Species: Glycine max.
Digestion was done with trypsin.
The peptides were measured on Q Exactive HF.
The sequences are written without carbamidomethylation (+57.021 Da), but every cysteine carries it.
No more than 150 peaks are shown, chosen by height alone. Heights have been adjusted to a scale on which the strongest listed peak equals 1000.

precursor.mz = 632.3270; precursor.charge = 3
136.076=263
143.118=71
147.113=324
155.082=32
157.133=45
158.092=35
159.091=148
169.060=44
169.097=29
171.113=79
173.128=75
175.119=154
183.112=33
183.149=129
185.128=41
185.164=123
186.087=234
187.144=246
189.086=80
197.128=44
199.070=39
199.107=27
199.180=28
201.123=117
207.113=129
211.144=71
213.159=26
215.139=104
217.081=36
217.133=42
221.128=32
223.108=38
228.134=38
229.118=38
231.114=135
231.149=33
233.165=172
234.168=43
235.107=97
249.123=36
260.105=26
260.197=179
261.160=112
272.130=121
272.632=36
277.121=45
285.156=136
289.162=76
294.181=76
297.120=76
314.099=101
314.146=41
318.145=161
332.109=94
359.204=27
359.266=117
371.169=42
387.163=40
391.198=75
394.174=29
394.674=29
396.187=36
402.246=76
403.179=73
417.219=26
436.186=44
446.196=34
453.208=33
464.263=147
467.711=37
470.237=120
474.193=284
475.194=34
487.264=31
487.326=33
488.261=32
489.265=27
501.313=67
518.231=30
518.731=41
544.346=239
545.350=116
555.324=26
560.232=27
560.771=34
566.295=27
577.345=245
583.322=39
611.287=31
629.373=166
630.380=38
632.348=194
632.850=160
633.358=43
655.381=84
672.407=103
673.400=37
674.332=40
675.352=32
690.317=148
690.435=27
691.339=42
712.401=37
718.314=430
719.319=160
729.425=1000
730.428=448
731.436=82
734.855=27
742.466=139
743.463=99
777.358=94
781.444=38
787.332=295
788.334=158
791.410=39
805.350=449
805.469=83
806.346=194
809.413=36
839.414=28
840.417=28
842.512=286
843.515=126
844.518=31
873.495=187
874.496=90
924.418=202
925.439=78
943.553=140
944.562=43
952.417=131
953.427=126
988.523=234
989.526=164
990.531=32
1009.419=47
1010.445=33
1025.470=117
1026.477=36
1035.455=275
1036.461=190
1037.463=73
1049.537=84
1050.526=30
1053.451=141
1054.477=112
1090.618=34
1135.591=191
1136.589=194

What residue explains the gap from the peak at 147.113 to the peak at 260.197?
Measured gap 113.084 versus residue mass 113.084: a match to leucine or isoleucine (L/I).

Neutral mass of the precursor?
Computed: 1893.959 Da. Method: (m/z − 1.00728) × 3.

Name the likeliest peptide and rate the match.
1) DRDSPFSFTLGQGQVIK - 0.99

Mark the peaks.
147.11 = y1, 260.20 = y2, 359.27 = y3, 487.33 = y4, 544.35 = y5, 672.41 = y6, 729.43 = y7, 842.51 = y8, 943.55 = y9, 1090.62 = y10, 272.13 = b2, 387.16 = b3, 474.19 = b4, 718.31 = b6, 805.35 = b7, 403.18 = b7++, 952.42 = b8, 1053.45 = b9, 655.38 = y6-NH3, 712.40 = y7-NH3, 277.12 = b5-H2O++, 787.33 = b7-H2O, 394.17 = b7-H2O++, 467.71 = b8-H2O++, 1035.46 = b9-H2O, 518.23 = b9-H2O++, 446.20 = a4, 690.32 = a6, 777.36 = a7, 924.42 = a8, 1025.47 = a9, 143.12 = internal LG-CO, 158.09 = internal GQ-CO, 171.11 = internal LG, 185.16 = internal VI-CO, 186.09 = internal GQ, 187.14 = internal TL-CO, 197.13 = internal TL-H2O, 207.11 = internal FS-CO, 213.16 = internal VI, 215.14 = internal TL, 221.13 = internal FT-CO, 228.13 = internal QV, 231.11 = internal FT-H2O, 235.11 = internal FS, 249.12 = internal FT, 285.16 = internal GQV, 314.15 = internal QGQ, 371.17 = internal GQGQ, 394.67 = b7-H2O++ iso1, 475.19 = b4 iso1, 545.35 = y5 iso1, 719.32 = b6 iso1, 730.43 = y7 iso1, 731.44 = y7 iso2, 788.33 = b7-H2O iso1, 806.35 = b7 iso1, 843.52 = y8 iso1, 844.52 = y8 iso2, 944.56 = y9 iso1, 953.43 = b8 iso1, 1026.48 = a9 iso1, 1036.46 = b9-H2O iso1, 1037.46 = b9-H2O iso2

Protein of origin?
peptidylprolyl isomerase (LOC100812632, I1KZ20), residues 70 to 86 (not unique: other genes encoding it, 1).

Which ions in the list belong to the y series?
y1, y2, y3, y4, y5, y6, y7, y8, y9 and y10.

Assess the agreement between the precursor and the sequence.
+0.4 ppm, based on a calculated m/z of 632.3268.